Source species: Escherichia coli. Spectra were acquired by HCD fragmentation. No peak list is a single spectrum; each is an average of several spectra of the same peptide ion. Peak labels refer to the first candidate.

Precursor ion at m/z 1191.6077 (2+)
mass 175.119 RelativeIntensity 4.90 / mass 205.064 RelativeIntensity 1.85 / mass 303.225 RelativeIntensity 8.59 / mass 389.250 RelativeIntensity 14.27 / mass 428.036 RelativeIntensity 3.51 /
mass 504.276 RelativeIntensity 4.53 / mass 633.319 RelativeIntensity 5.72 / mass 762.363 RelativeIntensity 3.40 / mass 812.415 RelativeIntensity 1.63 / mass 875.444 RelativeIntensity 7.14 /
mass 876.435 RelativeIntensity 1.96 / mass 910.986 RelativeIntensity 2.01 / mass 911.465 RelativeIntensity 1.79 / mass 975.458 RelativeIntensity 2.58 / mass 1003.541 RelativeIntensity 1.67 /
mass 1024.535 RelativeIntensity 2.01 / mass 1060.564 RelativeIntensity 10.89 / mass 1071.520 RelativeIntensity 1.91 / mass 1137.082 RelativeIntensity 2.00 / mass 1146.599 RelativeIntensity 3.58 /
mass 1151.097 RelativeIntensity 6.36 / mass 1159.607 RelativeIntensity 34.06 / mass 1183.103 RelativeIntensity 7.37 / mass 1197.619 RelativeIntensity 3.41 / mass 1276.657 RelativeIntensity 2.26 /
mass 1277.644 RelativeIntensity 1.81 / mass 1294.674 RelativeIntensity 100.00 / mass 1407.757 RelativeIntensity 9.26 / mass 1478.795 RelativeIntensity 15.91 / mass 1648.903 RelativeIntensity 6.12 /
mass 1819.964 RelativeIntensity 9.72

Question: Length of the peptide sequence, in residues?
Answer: The peptide is 23 residues long.

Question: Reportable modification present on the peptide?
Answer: Yes, the peptide has oxidation on M1.

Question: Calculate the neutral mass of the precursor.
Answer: It is 2381.201 Da, since (m/z − 1.00728) × 2 gives that value.

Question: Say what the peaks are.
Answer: y1 = 175.119, y3 = 389.250, y4 = 504.276, y5 = 633.319, y6 = 762.363, y7 = 875.444, y8 = 1003.541, y9 = 1060.564, y10 = 1197.619, y11 = 1294.674, y12 = 1407.757, y13 = 1478.795, y15 = 1648.903, y17 = 1819.964, b2 = 205.064, b11 = 975.458, y11-H2O = 1276.657, y11-NH3 = 1277.644, b11-CH4SO = 911.465, b12-CH4SO = 1024.535, b12-NH3 = 1071.520, precursor-CH4SO 2+ = 1159.607, precursor-NH3 2+ = 1183.103, y7 M+1 = 876.435

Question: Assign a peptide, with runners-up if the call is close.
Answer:
* M(+15.99)GSTGIGNGIAIPHGKLEEDTLR | 99%